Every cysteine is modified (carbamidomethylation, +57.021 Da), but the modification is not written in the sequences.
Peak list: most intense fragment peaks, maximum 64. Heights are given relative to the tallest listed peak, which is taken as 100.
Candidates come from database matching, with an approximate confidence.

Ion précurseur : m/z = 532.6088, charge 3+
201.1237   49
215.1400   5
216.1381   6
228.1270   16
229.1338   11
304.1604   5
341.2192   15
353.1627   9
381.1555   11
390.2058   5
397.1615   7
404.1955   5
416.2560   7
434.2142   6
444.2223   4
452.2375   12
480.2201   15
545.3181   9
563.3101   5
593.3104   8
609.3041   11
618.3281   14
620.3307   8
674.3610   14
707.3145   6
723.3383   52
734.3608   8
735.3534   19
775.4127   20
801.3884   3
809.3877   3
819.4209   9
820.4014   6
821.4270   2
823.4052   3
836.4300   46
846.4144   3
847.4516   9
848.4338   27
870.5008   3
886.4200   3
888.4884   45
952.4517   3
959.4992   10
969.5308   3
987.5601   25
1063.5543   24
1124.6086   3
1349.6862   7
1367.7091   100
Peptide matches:
1. DLGADHVITEEQLR [0.99]
Mods: none
Elemental formula: C67H110N20O25
Theoretical neutral mass: 1594.7951 Da
Explained intensity: 42%
Measured neutral mass: 1594.805 Da
Labelled peaks: {"545.3181": "y4", "674.3610": "y5", "775.4127": "y6", "888.4884": "y7", "987.5601": "y8", "1124.6086": "y9", "620.3307": "y10^2", "1367.7091": "y12", "821.4270": "b8", "1349.6862": "y12-H2O", "201.1237": "a2", "381.1555": "int GADH"}

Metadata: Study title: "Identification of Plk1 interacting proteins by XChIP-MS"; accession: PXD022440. Species of origin: Xenopus laevis. Formaldehyde cross-linked nuclei, sonication, immunoprecipitation with anti-Plk1 or pre-immune serum on protein A Sepharose, short SDS-PAGE, in-gel trypsin digestion; nanoRSLC C18 75 cm, 180 min gradient, TripleTOF 4600, DDA top 20 CID. Experimental condition: material: chromatin immunoprecipitate from sperm nuclei replicated in egg extract; extract: formaldehyde cross-linked chromatin immunoprecipitation, in-gel tryptic digest. Digestion was done with trypsin. The instrument in this experiment was TripleTOF 4600.